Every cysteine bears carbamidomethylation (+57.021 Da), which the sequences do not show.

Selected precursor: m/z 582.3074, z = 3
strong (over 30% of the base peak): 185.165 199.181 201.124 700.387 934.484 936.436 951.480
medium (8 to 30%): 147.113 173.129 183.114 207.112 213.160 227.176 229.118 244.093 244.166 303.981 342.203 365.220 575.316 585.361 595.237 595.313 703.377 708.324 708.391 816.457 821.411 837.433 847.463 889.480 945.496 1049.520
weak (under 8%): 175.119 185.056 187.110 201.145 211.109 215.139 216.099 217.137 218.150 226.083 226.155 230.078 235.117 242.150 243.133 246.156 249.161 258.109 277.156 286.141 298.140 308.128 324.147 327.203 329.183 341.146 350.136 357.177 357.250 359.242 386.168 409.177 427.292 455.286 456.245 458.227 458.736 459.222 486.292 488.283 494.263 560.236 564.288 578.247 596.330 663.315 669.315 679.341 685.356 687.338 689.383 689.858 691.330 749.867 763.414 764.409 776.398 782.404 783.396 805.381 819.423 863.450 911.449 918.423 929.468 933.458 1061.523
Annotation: 175.119 -> y1 +R; 246.156 -> y2 +A; 359.242 -> y3 +L; 488.283 -> y4 +E; 575.316 -> y5 +S; 703.377 -> y6 +Q; 816.457 -> y7 +L; 945.496 -> y8 +E; 201.124 -> b2 +SL; 329.183 -> b3 +Q; 458.227 -> b4 +E; 687.338 -> b6 +QT; 929.468 -> b8 +LE; 685.356 -> y6-H2O; 183.114 -> b2-H2O; 669.315 -> b6-H2O; 782.404 -> b7-H2O; 783.396 -> b7-NH3; 911.449 -> b8-H2O; 173.129 -> a2
Leading candidate: SLQEQTLELQSELAR
Est. probability: 0.99
Mods: none | Chemical formula: C73H125N21O28 | Error: +0.0 ppm | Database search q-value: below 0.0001 | Source protein: Nucleoprotein TPR (TPR, A0AAA9T4R9) | Position in protein: 1587-1601 | Observed mass: 1743.900 Da
Looks chimeric with: EVSFDVELPK/2 at m/z 581.80, with 147.113 -> y1; 229.118 -> b2; 244.166 -> y2; 357.250 -> y3; 486.292 -> y4; 578.247 -> b5; 585.361 -> y5; 700.387 -> y6; 847.463 -> y7; 934.484 -> y8

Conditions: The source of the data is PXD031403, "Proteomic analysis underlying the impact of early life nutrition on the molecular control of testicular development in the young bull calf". The specimen is from Bos taurus. The sample: material: testes parenchyma. The proteins were cleaved with trypsin. Mass spectrometer: Q Exactive. Fragmentation method: HCD.